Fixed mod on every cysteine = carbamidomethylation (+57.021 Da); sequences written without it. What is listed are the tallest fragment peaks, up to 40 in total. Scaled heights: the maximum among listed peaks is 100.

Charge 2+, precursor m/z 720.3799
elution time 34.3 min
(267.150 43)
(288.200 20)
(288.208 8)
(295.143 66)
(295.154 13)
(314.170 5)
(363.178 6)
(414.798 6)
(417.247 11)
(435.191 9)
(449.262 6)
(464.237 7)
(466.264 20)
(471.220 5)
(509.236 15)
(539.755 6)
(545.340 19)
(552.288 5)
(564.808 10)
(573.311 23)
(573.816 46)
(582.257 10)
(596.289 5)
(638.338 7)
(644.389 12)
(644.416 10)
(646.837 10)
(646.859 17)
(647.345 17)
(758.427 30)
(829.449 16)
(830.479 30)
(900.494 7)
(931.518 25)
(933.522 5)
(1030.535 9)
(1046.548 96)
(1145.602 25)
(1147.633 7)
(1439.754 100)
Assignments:
- y2 +IR, 288.200
- y3 +E, 417.247
- y4 +K, 545.340
- y5 +V, 644.416
- y7 +AD, 830.479
- y8 +T, 931.518
- y8++, 466.264
- y9 +D, 1046.548
- y10 +V, 1145.602
- y10++, 573.311
- y11++ +F, 646.837
- b2 +FF, 295.143
- b4 +VD, 509.236
- y10-NH3++, 564.808
- y11-NH3++, 638.338
- a2, 267.150
- parent, 1439.754
Possible peptides:
  FFVDTADVKEIR	very high
Modifications: none | Monoisotopic mass: 1438.7456 Da | Precursor error: -0.3 ppm | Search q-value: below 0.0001 | Protein: Probable transaldolase (tal, Q57B82) | Neutral mass: 1438.745 Da | Stretches of unproven order: A6-D7, I11-R12

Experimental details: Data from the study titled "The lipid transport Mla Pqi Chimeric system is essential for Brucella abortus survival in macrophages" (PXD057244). Sample organism: Brucella abortus. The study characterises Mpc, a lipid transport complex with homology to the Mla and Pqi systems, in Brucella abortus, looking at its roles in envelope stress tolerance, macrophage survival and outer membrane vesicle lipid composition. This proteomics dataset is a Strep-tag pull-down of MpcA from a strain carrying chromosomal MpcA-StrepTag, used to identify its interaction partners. Experimental condition: material: cell lysate; extract: Strep-tag affinity pull-down of MpcA (MagStrep XT beads). Enzyme used for proteolysis: trypsin. Acquired on timsTOF Pro.